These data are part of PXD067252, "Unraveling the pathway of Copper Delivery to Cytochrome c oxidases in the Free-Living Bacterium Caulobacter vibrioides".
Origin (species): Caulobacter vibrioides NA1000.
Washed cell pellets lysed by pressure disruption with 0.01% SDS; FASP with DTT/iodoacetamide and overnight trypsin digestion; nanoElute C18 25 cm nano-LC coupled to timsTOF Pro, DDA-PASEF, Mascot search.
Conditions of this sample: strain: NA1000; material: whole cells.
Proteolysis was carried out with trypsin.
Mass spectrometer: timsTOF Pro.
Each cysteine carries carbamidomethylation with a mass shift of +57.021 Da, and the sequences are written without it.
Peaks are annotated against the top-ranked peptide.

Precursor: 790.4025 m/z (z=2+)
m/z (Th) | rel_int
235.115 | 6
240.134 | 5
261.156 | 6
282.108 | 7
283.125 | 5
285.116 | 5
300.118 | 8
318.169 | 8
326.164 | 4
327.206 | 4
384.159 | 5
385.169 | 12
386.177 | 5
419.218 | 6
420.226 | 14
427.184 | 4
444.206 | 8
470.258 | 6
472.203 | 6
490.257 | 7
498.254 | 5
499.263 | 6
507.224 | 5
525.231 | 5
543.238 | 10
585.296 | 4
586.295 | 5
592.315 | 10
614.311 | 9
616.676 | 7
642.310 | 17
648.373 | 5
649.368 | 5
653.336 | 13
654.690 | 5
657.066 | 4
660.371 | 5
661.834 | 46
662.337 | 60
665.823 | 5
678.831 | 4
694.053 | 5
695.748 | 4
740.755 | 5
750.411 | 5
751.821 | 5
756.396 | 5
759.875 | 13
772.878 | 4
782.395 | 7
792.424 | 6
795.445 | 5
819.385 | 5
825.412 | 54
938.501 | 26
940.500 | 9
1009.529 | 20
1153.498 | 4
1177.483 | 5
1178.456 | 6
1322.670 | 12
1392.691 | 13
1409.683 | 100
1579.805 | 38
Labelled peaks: 261.156: y2 +NK | 419.218: y4 +TG | 490.257: y5 +A | 662.337: y7 +AT | 825.412: y8 +Y | 938.501: y9 +I | 1009.529: y10 +A | 1322.670: y13 +PDT | 661.834: y13(2+) | 1409.683: y14 +S | 642.310: b7 | 1392.691: y14-NH3 | 240.134: b3-H2O | 614.311: a7 | 1579.805: parent | 282.108: internal SPD-H2O | 300.118: internal SPD | 385.169: internal PDTA | 498.254: internal PDTAI
Sequence: AVSPDTAIYATATGNK (99%)
Modified residues: none; Precursor error: +0.9 ppm; Protein match: Beta-barrel porin type 2 (CCNA_00162, A0A0H3C3X1); Residues: 228-243; Taxon: Caulobacter vibrioides; Precursor neutral mass: 1578.790 Da; Specificity: one end was not made by the enzyme; Residues whose order the peaks leave open: A1-V2, P4-T6, A10-T11, T13-G14, N15-K16